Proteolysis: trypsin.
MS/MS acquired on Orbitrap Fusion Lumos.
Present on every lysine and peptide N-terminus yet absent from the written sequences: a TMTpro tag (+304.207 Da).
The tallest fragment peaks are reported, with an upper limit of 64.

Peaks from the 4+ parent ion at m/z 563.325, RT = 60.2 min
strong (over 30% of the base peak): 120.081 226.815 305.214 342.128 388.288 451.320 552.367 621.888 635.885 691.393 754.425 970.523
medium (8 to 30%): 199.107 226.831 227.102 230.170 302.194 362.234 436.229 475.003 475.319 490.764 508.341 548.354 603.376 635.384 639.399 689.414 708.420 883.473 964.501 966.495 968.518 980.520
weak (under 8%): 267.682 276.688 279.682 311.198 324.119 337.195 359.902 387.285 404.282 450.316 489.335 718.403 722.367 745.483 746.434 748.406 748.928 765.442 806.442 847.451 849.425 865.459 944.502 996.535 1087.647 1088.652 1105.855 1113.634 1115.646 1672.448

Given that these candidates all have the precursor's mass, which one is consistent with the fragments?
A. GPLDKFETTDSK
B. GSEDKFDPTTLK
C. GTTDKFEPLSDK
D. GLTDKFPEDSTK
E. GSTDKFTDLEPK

Chosen: D (GLTDKFPEDSTK).

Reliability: 99%
Matched peaks:
ion	m/z
imm. F	120.081
PE-CO internal	199.107
PE internal	227.102
y2-H2O^2	267.682
y2^2	276.688
intact tag	305.214
y3-H2O^2	311.198
PED-H2O internal	324.119
PED internal	342.128
b1	362.234
y1	451.320
b2	475.319
y6^2	490.764
y2	552.367
b6^2	635.885
y3	639.399
b4	691.393
b8^2	748.928
y4	754.425
b9^2	806.442
y5-H2O	865.459
y5	883.473
y6	980.520